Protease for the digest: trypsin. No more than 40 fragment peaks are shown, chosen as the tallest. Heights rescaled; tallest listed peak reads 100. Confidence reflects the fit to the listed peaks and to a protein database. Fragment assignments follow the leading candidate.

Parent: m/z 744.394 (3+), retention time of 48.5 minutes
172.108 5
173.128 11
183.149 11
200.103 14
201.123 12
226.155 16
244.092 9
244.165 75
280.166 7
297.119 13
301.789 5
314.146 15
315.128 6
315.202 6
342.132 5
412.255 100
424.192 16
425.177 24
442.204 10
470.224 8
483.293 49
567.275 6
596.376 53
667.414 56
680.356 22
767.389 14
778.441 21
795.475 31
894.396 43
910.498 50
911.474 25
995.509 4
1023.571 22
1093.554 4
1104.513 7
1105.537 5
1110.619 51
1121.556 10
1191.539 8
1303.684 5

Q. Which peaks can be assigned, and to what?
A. y2 +PK = 244.165, y3 +A = 315.202, y4 +P = 412.255, y5 +A = 483.293, y6 +L = 596.376, y7 +A = 667.414, y8 +Q = 795.475, y9 +D = 910.498, y11 +SL = 1110.619, b2 +QA = 200.103, b3 +N = 314.146, b4 +Q = 442.204, b10 = 1121.556, y2-H2O = 226.155, y8-NH3 = 778.441, b3-NH3 = 297.119, b4-H2O = 424.192, b4-NH3 = 425.177, b8-NH3 = 894.396, a2 = 172.108, internal LS-CO = 173.128, internal LS = 201.123, internal DQ = 244.092, internal DQA = 315.128, internal DEP = 342.132, internal PKDE = 470.224, internal PKDEP = 567.275, internal PKDEPL = 680.356

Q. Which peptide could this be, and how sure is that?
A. QANQPKDEPLSLDQALAPAPK (very strong)

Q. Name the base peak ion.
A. The peak at m/z 412.255 comes from y4, that is, the last 4 residues (PAPK), charge 1+.

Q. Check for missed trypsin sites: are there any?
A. The enzyme failed to cut after K6, giving a count of 1.

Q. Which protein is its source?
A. BTB domain-containing protein (SMACR_07310, A0A8S8ZHR1), residues 922 to 942.

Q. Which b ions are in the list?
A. b2, b3, b4 and b10.